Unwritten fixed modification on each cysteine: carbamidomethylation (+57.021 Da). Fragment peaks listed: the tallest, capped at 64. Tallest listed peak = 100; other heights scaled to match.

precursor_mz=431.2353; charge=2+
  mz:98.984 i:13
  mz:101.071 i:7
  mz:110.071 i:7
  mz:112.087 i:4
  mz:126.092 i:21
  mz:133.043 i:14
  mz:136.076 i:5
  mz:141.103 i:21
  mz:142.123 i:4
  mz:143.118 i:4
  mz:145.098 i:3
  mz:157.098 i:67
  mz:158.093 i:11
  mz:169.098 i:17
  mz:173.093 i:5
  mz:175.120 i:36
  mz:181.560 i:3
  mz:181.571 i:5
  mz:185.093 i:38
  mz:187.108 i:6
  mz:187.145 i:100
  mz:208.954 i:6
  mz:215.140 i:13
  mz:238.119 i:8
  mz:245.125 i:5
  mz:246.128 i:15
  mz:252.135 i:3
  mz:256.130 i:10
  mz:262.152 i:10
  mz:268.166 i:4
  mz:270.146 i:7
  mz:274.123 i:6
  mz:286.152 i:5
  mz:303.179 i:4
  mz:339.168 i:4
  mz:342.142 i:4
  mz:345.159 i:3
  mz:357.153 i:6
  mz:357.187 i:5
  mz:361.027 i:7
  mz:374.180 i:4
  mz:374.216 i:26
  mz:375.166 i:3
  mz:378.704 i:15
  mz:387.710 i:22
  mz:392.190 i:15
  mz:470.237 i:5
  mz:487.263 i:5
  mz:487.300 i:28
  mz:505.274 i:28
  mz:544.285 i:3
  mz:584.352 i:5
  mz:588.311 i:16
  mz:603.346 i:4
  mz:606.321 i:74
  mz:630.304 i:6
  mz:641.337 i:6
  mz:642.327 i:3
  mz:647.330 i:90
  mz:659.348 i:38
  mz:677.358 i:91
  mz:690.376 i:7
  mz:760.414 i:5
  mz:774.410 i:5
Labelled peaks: 175.120 is y1, 303.179 is y2, 374.216 is y3, 487.300 is y4, 647.330 is y5, 760.414 is y6, 215.140 is b2, 375.166 is b3, 158.093 is y1-NH3, 286.152 is y2-NH3, 357.187 is y3-NH3, 630.304 is y5-NH3, 187.145 is a2, 345.159 is internal CLA, 101.071 is imm(Q), 112.087 is imm(R-NH3), 133.043 is imm(C(cam))
Ranking:
1) TLCLAQR - 0.50
2) TLCIAQR - 0.50
These differ only by I and L, which have the same mass.
Observed mass: 860.456 Da

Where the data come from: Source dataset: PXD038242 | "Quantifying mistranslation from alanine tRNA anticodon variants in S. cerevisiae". Organism: Saccharomyces cerevisiae. Experimental condition: material: cells; medium: medium lacking leucine and uracil. Digestion was done with trypsin. Recorded with HCD fragmentation (instrument: Orbitrap Eclipse).